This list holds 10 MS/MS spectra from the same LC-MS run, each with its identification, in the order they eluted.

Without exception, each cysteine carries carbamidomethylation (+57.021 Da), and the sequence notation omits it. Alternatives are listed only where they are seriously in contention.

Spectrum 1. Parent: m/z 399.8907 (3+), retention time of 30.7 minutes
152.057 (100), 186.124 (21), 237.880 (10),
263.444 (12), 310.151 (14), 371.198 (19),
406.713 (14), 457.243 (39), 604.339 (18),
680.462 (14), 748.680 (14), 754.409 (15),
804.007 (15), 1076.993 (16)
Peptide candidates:
1. GKVTAHIETGGK, 0.90
Explained peaks:
186.12,b2
310.15,internal-TAH
371.20,y7^2
406.71,y8^2
457.24,y9^2
604.34,y6

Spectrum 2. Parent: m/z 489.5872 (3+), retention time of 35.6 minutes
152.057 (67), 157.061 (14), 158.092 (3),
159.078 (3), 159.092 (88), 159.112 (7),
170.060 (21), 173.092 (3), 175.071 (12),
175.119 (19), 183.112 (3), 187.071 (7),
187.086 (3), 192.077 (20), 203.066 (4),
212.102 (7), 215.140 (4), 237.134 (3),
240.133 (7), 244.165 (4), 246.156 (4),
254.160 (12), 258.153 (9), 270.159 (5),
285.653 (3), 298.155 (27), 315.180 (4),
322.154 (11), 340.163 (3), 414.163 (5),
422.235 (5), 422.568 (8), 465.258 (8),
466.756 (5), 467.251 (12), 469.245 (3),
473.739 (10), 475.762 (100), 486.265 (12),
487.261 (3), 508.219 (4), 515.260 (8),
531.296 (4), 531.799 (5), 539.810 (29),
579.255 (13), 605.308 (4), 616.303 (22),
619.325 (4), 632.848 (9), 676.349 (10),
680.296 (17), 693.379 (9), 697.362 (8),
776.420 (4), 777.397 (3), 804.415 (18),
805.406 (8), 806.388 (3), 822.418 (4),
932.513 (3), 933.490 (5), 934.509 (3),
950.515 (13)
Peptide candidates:
1. SDWKPRPNPGGQK, 0.90
Explained peaks:
159.09,imm W
175.07,a2
203.07,b2
212.10,internal-PGG
340.16,internal-PGGQ
422.24,y11^3
465.26,internal-PRPN
467.25,y9-NH3^2
469.25,y5-NH3
475.76,y9^2
486.27,y5
531.30,y10-NH3^2
531.80,y10-NH3^2 13C
539.81,y10^2
632.85,y11^2
697.36,y7
933.49,y9-NH3
950.52,y9

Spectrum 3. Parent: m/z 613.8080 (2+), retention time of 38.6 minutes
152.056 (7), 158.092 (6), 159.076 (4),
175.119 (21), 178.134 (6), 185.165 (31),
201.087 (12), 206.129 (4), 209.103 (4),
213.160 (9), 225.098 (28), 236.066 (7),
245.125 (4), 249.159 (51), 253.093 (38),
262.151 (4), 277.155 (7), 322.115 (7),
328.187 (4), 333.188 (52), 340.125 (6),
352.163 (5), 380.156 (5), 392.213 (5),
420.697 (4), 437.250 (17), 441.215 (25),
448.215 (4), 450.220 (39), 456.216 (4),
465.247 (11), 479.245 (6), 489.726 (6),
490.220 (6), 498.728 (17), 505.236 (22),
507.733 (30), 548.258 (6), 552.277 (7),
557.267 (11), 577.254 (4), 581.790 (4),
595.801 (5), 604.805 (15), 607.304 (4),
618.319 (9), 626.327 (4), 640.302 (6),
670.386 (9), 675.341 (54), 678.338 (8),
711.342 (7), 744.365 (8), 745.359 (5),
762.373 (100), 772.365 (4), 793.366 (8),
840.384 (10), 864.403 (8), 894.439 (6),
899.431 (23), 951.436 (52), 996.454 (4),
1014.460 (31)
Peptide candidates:
1. LVDHSGLGDASR, 0.99
Explained peaks:
158.09,y1-NH3
159.08,internal-AS
175.12,y1
185.17,a2
213.16,b2
225.10,internal-HS
245.13,y2-NH3
253.09,internal-DH
262.15,y2
322.12,internal-DHS-H2O
328.19,b3
333.19,y3
340.13,internal-DHS
352.16,internal-VDH
437.25,a4
441.22,y9-H2O^2
448.22,y4
450.22,y9^2
465.25,b4
498.73,y10-H2O^2
505.24,y5
507.73,y10^2
548.26,y11-H2O^2
552.28,b5
557.27,y11^2
604.81,precursor-H2O^2
618.32,y6
675.34,y7
744.37,y8-H2O
762.37,y8
894.44,b9
899.43,y9
996.45,y10-H2O
1014.46,y10

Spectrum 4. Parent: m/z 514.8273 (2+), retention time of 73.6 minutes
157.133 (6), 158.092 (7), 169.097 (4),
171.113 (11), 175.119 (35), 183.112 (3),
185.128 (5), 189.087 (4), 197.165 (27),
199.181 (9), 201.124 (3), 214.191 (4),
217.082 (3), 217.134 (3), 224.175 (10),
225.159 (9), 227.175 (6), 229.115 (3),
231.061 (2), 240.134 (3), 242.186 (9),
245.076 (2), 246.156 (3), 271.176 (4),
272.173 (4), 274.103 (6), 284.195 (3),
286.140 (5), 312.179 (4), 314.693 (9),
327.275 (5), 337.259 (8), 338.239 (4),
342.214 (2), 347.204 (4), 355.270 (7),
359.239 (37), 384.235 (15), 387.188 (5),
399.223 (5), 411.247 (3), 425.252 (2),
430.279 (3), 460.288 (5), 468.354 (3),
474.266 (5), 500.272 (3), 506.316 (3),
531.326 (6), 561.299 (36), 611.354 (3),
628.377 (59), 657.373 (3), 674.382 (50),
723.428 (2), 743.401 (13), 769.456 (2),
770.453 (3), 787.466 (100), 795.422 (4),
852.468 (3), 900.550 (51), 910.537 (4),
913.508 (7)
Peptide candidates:
1. KLLLSDALR, 0.99
Explained peaks:
157.13,internal-AL-CO
158.09,y1-NH3
175.12,y1
183.11,internal-LS-H2O
185.13,internal-AL
199.18,internal-LL-CO
201.12,internal-LS
214.19,a2
224.18,b2-H2O
225.16,b2-NH3
227.18,internal-LL
242.19,b2
271.18,y2-NH3
274.10,internal-SDA
327.28,a3
337.26,b3-H2O
338.24,b3-NH3
342.21,y3-NH3
355.27,b3
359.24,y3
387.19,internal-LSDA
468.35,b4
474.27,y4
506.32,precursor-NH3^2
561.30,y5
674.38,y6
769.46,y7-H2O
787.47,y7
900.55,y8

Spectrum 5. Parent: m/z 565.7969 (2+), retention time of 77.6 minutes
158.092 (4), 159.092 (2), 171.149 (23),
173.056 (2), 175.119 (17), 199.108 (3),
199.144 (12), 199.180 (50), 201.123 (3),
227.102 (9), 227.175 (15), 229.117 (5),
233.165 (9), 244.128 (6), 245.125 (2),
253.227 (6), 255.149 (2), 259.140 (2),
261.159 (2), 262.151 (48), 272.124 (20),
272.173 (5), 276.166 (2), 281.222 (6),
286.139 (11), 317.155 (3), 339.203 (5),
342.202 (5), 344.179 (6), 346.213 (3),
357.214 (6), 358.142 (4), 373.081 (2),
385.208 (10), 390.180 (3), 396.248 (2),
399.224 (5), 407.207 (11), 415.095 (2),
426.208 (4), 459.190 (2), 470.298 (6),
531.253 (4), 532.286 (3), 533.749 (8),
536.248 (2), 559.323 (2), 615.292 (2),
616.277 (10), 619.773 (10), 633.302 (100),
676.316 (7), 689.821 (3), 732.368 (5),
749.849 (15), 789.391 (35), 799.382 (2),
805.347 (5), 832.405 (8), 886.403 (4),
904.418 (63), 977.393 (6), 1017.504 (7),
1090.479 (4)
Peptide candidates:
1. LLDGVPEMTR, 0.99
Explained peaks:
158.09,y1-NH3
173.06,internal-DG
175.12,y1
199.11,internal-PE-CO
199.18,a2
201.12,internal-LD-CO
227.10,internal-PE
227.18,b2
229.12,internal-LD
259.14,y2-NH3
272.12,internal-DGV
276.17,y2
286.14,internal-LDG
317.16,y5^2
342.20,b3
358.14,internal-PEM
385.21,internal-LDGV
390.18,y3-NH3
399.22,b4
407.21,y3
459.19,internal-PEMT
536.25,y4
615.29,y5-H2O
616.28,y5-NH3
633.30,y5
732.37,y6
789.39,y7
886.40,y8-H2O
904.42,y8
1017.50,y9

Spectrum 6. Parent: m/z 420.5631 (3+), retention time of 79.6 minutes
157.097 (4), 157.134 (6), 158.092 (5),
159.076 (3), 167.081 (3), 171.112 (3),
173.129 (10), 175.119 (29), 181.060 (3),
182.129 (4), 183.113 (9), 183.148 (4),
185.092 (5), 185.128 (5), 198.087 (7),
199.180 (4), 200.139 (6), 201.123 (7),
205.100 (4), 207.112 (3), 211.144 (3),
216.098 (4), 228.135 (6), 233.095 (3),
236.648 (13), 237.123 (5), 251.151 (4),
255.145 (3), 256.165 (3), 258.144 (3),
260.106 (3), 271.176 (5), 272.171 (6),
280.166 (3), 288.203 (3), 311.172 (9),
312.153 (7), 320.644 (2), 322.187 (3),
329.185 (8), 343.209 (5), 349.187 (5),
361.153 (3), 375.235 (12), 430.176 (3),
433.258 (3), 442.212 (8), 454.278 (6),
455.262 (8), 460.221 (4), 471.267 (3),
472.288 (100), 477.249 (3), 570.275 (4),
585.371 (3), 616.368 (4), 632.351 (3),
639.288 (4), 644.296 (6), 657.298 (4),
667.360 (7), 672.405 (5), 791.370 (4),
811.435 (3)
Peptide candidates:
1. QVTMQSLPSIR, 0.99
Explained peaks:
157.10,internal-PS-CO
158.09,y1-NH3
167.08,internal-PS-H2O
173.13,internal-VT-CO
175.12,y1
183.11,internal-VT-H2O
183.15,internal-LP-CO
185.09,internal-PS
198.09,internal-QS-H2O
200.14,a2
201.12,internal-VT
205.10,internal-TM-CO
211.14,internal-LP
216.10,internal-QS
228.14,b2
233.10,internal-TM
236.65,y4^2
260.11,internal-MQ
271.18,y2-NH3
288.20,y2
311.17,b3-H2O
312.15,b3-NH3
329.19,b3
361.15,internal-TMQ
375.24,y3
442.21,b4-H2O
454.28,y4-H2O
455.26,y4-NH3
460.22,b4
472.29,y4
570.28,b5-H2O
585.37,y5
657.30,b6-H2O
672.41,y6

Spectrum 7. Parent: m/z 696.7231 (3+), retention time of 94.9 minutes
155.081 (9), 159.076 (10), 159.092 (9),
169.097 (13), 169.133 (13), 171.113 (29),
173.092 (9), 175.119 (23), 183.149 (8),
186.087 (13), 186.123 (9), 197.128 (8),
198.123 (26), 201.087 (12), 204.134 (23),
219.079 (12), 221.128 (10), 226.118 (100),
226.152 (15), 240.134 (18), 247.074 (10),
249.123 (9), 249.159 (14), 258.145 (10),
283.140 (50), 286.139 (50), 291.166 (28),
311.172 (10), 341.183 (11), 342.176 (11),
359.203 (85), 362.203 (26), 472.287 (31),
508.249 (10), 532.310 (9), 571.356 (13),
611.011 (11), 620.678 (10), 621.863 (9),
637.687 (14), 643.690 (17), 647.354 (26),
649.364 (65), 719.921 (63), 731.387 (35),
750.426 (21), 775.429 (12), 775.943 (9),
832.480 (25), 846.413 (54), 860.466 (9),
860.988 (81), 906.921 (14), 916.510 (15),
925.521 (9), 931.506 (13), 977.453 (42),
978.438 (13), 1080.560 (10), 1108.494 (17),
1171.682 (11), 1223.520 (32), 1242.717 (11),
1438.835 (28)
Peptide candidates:
1. AAPQGPQPVAGVDRIVAVASGK, 0.90
Explained peaks:
173.09,y4-NH3^2
186.12,y2-H2O
204.13,y2
240.13,b3
258.15,y6-NH3^2
283.14,internal-PQG
291.17,y3
362.20,y4
508.25,internal-PQGPQ
532.31,y6
621.86,y13^2
649.36,y20^3
719.92,y15^2
832.48,y17^2
860.99,y18^2
916.51,y19-NH3^2
1171.68,y12
1242.72,y13
1438.84,y15

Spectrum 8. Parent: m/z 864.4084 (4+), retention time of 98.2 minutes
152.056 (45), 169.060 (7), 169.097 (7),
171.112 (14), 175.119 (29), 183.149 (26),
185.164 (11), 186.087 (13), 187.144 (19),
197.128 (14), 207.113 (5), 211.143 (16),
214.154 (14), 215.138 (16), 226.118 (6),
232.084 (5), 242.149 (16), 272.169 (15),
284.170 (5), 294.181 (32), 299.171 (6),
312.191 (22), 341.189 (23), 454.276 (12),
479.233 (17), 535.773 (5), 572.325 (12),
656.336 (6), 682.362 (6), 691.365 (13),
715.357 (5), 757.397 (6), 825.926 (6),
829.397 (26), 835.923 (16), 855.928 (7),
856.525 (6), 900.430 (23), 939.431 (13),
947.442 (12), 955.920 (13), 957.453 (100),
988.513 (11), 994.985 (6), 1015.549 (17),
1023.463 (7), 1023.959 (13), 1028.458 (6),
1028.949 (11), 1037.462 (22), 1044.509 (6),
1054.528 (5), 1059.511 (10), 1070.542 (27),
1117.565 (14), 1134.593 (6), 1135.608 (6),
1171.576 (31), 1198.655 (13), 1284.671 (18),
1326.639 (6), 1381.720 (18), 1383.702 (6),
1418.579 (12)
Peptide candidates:
1. IGQGSNVQENCVMHIDAGYPLTIGANCTIGHK, 0.90
Explained peaks:
171.11,b2
183.15,internal-PL-CO
186.09,internal-GQ
187.14,internal-LT-CO
197.13,internal-LT-H2O
211.14,internal-PL
215.14,internal-LT
242.15,internal-IGA
284.17,y2
294.18,internal-PLT-H2O
299.17,b3
312.19,internal-PLT
341.19,y3
454.28,y4
479.23,y9^2
535.77,y10^2
656.34,b7
682.36,y13-H2O^2
691.37,y13^2
715.36,y6
829.40,y7
900.43,y8
955.92,b18^2
957.45,y9
1028.46,b19-H2O^2
1028.95,b19-NH3^2
1037.46,b19^2
1070.54,y10
1171.58,y11
1284.67,y12
1381.72,y13

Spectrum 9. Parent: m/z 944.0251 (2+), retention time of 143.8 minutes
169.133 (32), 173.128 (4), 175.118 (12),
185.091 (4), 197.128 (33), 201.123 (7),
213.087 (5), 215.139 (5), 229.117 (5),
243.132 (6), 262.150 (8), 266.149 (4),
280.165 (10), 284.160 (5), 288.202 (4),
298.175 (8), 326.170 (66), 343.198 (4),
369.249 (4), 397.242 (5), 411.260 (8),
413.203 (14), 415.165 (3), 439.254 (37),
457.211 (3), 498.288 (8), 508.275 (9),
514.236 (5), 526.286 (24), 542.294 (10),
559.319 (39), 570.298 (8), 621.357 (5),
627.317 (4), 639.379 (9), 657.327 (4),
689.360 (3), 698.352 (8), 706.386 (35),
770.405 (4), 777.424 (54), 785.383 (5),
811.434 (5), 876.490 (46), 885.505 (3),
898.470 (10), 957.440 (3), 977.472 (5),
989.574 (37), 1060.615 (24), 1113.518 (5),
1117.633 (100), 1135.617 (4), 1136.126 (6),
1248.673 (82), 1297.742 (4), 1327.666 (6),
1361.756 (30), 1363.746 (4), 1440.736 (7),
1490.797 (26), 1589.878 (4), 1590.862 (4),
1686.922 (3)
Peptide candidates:
1. LSPVEIMGALVAFPTVSR, 0.99
Explained peaks:
169.13,internal-PV-CO
173.13,a2
175.12,y1
185.09,internal-SP
197.13,internal-PV
201.12,b2
215.14,internal-EI-CO
229.12,internal-VE
243.13,internal-EI
262.15,y2
266.15,internal-SPV-H2O
280.17,b3-H2O
284.16,internal-SPV
298.18,b3
326.17,internal-PVE
369.25,a4
397.24,b4
413.20,internal-SPVE
439.25,internal-PVEI
498.29,a5
508.28,b5-H2O
526.29,b5
542.29,y5-NH3
559.32,y5
570.30,internal-PVEIM
621.36,b6-H2O
627.32,internal-PVEIMG
689.36,y6-NH3
706.39,y6
770.41,b7
777.42,y7
876.49,y8
898.47,b9
989.57,y9
1060.62,y10
1117.63,y11
1248.67,y12
1361.76,y13
1490.80,y14
1589.88,y15
1686.92,y16

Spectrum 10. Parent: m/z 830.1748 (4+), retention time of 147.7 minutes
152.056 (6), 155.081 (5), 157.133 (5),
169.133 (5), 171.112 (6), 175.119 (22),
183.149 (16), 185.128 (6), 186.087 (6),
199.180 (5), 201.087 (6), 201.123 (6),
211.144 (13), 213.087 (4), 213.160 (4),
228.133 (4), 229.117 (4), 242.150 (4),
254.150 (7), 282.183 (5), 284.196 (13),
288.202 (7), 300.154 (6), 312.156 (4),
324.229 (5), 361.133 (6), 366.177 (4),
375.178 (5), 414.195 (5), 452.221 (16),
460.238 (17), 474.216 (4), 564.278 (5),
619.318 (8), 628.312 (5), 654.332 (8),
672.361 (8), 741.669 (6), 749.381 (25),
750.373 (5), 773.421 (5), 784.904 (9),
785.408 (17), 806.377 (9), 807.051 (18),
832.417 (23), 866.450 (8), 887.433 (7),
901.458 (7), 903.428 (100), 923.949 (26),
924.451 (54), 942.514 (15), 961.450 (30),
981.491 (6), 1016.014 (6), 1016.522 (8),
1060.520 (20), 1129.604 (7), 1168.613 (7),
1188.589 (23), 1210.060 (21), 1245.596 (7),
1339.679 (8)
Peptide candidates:
1. AVVEHHLDPVASLEAYDIASALLPGPGFASDR, 0.90
Explained peaks:
171.11,b2
175.12,y1
300.15,internal-DIA
312.16,internal-DPV
324.23,internal-LLP
366.18,y7-H2O^2
375.18,y7^2
452.22,y9^2
619.32,b12-H2O^2
749.38,b14^2
784.90,b15^2
785.41,y16-NH3^2
806.38,y8
866.45,b16^2
901.46,b8
903.43,y9
923.95,b17^2
924.45,b17^2 13C
1016.01,b19^2
1016.52,y10
1129.60,y11
1168.61,b11

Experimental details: The study's record names Alteromonas macleodii and Ruegeria pomeroyi DSS-3. Sample conditions: strain: DSS-3; material: cells; medium: glucose + acetate. Digestion enzyme: trypsin. Recorded on Orbitrap Fusion.